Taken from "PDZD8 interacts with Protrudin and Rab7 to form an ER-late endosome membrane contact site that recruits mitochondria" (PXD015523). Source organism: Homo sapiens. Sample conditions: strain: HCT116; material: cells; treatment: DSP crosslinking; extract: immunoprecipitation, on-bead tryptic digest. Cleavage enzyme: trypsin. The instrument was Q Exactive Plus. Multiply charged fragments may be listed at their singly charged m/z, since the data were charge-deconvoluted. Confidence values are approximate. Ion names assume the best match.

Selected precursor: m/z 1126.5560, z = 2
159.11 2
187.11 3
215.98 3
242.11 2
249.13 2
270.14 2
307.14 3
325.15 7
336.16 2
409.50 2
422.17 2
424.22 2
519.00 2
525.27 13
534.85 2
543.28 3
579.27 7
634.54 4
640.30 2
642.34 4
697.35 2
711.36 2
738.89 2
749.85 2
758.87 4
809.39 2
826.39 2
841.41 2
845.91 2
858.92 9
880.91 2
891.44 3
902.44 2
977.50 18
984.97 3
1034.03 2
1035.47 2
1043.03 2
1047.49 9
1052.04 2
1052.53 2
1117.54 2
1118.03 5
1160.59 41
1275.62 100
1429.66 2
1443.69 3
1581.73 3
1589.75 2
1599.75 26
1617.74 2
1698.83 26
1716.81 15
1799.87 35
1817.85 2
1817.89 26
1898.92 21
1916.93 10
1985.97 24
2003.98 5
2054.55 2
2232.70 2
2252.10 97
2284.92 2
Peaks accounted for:
* 249.13 = y2 +VM
* 336.16 = y3 +S
* 977.50 = y10
* 579.27 = b4
* 1047.49 = b9
* 1160.59 = b10 +I
* 1275.62 = b11 +D
* 758.87 = b14 2+ +PGS
* 1617.74 = b15 +T
* 809.39 = b15 2+
* 1716.81 = b16 +V
* 858.92 = b16 2+
* 1817.89 = b17 +T
* 1916.93 = b18 +V
* 2003.98 = b19 +S
* 1052.04 = b20 2+ +V
* 749.85 = b14-H2O 2+
* 1599.75 = b15-H2O
* 1698.83 = b16-H2O
* 1799.87 = b17-H2O
* 1898.92 = b18-H2O
* 1985.97 = b19-H2O
* 1043.03 = b20-H2O 2+
* 1117.54 = parent-H2O 2+
* 1118.03 = parent-NH3 2+
* 2252.10 = parent
* 159.11 = int VS-CO
* 187.11 = int VS
* 242.11 = int PGS
Peptide matches: {"YC[Carbamidomethyl]VRPNSGIIDPGSTVTVSVM": "very high"}
Chemical formula: C96H158N26O32S2
Precursor mass error: -0.1 ppm
Cleavages seen: 11 of 20